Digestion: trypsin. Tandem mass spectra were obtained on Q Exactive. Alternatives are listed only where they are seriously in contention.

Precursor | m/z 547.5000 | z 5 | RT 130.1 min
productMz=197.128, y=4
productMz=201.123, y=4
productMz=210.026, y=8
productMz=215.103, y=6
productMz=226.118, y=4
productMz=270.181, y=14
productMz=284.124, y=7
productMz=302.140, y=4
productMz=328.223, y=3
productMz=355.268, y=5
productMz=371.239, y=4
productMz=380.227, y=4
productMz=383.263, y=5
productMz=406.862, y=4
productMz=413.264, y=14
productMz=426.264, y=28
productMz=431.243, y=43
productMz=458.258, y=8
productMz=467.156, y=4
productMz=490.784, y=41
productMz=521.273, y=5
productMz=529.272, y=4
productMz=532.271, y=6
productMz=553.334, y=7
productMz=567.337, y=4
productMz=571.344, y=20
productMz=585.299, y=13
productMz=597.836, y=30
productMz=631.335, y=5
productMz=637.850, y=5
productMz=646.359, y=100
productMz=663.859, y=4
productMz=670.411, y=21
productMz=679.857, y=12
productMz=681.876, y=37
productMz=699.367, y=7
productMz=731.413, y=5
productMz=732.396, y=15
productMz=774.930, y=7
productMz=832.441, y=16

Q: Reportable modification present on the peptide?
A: No, there is none to report.

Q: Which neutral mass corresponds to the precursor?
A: Using (m/z − 1.00728) × 5, the mass is 2732.464 Da.

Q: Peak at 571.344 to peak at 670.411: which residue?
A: The residue matching the gap of 99.067 is valine (V), residue mass 99.068.

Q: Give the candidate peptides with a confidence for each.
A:
  DKTILVWDVDSVAPVDEGPIGRPVR [0.99]

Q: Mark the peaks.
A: y3 +PVR (371.239); y8(2+) (426.264); y9(2+) +E (490.784); y11(2+) +VD (597.836); y12(2+) +P (646.359); y12(3+) (431.243); y13(2+) +A (681.876); y14(2+) +V (731.413); y15(2+) +S (774.930); y16(2+) +D (832.441); b4 (458.258); b5 +L (571.344); b6 +V (670.411); y5-NH3 (567.337); y12-NH3(2+) (637.850); b2-H2O (226.118); b5-H2O (553.334); int. PV (197.128); int. DV (215.103); int. EGP (284.124); int. TIL (328.223)

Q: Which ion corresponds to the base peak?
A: mz=646.359; ion=y12(2+); description=the last 12 residues (PVDEGPIGRPVR), charge 2+

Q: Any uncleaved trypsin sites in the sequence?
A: Yes; the enzyme missed 1, after K2.

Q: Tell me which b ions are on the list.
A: b4, b5 and b6.